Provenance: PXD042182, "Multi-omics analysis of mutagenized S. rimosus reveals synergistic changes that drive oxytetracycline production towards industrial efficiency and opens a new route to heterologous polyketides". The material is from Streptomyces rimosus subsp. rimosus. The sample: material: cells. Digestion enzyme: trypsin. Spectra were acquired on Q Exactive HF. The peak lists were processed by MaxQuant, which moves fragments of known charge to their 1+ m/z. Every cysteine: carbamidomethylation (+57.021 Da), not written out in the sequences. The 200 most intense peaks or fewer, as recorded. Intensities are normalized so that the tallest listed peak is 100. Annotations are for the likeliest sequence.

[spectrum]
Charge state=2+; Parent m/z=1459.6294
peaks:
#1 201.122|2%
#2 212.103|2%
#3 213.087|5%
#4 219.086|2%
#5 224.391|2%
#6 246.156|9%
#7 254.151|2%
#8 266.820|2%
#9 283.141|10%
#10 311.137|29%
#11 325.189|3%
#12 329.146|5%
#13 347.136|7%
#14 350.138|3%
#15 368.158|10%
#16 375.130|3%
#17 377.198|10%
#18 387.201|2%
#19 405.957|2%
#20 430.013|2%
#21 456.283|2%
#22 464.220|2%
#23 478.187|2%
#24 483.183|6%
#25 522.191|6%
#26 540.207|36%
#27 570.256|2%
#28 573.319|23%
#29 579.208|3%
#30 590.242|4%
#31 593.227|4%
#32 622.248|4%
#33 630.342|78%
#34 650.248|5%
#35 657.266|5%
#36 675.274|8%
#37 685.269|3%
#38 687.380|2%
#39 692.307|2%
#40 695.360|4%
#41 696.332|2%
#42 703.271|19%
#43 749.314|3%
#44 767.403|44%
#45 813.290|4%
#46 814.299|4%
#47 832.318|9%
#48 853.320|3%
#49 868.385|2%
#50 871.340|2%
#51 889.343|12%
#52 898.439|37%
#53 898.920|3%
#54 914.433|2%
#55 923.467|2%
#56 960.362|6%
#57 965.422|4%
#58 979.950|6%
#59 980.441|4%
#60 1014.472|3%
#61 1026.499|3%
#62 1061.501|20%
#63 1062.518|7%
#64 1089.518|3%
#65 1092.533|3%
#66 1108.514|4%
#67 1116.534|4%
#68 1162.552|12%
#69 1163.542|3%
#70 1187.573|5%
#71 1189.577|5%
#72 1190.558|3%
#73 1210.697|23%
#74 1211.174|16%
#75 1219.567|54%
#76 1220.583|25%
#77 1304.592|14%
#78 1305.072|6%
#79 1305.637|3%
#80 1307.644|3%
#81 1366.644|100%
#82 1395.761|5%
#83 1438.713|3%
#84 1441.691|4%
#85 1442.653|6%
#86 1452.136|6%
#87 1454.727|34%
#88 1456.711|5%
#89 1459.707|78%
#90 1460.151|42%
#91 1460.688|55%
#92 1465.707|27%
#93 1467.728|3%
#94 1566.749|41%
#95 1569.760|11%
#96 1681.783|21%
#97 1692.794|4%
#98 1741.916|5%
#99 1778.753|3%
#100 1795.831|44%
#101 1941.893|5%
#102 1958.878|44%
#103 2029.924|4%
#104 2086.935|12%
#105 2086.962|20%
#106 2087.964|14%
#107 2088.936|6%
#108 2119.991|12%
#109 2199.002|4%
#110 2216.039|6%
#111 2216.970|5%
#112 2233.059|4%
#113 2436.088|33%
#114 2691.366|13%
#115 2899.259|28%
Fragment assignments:
| m/z | ion |
|---|---|
| 201.122 | int(TV) |
| 246.156 | y(2) |
| 254.151 | int(GPV) |
| 283.141 | a(4) |
| 311.137 | b(4) |
| 329.146 | int(GVGD) |
| 350.138 | int(GYE) |
| 368.158 | b(5) |
| 377.198 | y(3) |
| 483.183 | b(6) |
| 522.191 | b(7)-H2O |
| 540.207 | b(7) |
| 573.319 | y(5) |
| 630.342 | y(6) |
| 675.274 | a(8) |
| 685.269 | b(8)-H2O |
| 703.271 | b(8) |
| 767.403 | y(7) |
| 814.299 | b(9)-H2O |
| 832.318 | b(9) |
| 871.340 | b(10)-H2O |
| 889.343 | b(10) |
| 898.439 | y(8) |
| 960.362 | b(11) |
| 979.950 | y(17)²⁺ |
| 1061.501 | y(9) |
| 1108.514 | y(20)²⁺ |
| 1162.552 | y(10) |
| 1219.567 | y(11) |
| 1304.592 | y(24)²⁺ |
| 1366.644 | y(12) |
| 1465.707 | y(13) |
| 1566.749 | y(14) |
| 1681.783 | y(15) |
| 1795.831 | y(16) |
| 1941.893 | y(17)-NH3 |
| 1958.878 | y(17) |
| 2029.924 | y(18) |
| 2086.935 | y(19) |
| 2199.002 | y(20)-NH3 |
| 2436.088 | y(22) |
Sequence: GN(-17.03)GVGDGYEGAYNDTVFGTYMHGPVMAR (70%)
Observed mass: 2917.244 Da